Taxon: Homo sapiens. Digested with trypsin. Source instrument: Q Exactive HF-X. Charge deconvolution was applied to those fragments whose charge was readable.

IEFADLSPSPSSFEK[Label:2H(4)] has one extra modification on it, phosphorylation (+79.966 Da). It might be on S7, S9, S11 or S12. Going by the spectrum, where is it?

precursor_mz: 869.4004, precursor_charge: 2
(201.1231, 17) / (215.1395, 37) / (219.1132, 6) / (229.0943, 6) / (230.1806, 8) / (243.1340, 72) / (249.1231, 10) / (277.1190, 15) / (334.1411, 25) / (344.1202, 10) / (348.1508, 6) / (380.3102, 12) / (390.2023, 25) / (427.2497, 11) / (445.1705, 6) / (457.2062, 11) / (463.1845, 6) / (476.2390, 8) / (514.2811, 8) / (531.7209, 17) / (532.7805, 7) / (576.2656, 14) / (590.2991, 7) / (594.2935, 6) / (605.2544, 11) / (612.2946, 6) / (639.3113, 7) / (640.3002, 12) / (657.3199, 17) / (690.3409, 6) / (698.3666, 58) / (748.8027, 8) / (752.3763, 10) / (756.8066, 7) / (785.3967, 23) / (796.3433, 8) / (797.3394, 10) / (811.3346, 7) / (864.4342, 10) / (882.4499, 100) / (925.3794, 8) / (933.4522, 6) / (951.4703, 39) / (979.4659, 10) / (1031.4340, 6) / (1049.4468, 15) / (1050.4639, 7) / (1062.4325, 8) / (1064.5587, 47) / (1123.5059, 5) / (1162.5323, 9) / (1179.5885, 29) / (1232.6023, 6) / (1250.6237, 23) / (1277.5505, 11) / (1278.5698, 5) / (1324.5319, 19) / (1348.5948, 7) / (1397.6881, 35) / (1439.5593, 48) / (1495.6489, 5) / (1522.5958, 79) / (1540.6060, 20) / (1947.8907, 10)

The residue carrying it is S7: IEFADLS[Phospho]PSPSSFEK[Label:2H(4)]. The ions y7 at 785.3967 and y8 at 882.4499 fit S7 and not S9. The site that agrees with y6 at 698.3666, y7 at 785.3967 and y8 at 882.4499 is S7 and not S11. Modification at S7 explains y6 at 698.3666, y7 at 785.3967 and y8 at 882.4499; modification at S12 does not.

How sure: 99%
Identified fragments:
m/z 427.2497: y3 +FEK[Label:2H(4)]
m/z 514.2811: y4 +S
m/z 698.3666: y6 +PS
m/z 785.3967: y7 +S
m/z 882.4499: y8 +P
m/z 1049.4468: y9 +S[Phospho]
m/z 1162.5323: y10 +L
m/z 1277.5505: y11 +D
m/z 1348.5948: y12 +A
m/z 243.1340: b2 +IE
m/z 390.2023: b3 +F
m/z 576.2656: b5 +AD
m/z 864.4342: y8-18
m/z 951.4703: y9-98
m/z 1031.4340: y9-18
m/z 476.2390: y9-98^2
m/z 1064.5587: y10-98
m/z 532.7805: y10-98^2
m/z 1179.5885: y11-98
m/z 590.2991: y11-98^2
m/z 1250.6237: y12-98
m/z 1397.6881: y13-98
m/z 215.1395: a2
m/z 219.1132: internal FA
m/z 249.1231: internal EF-28
m/z 277.1190: internal EF
m/z 334.1411: internal FAD
m/z 463.1845: internal EFAD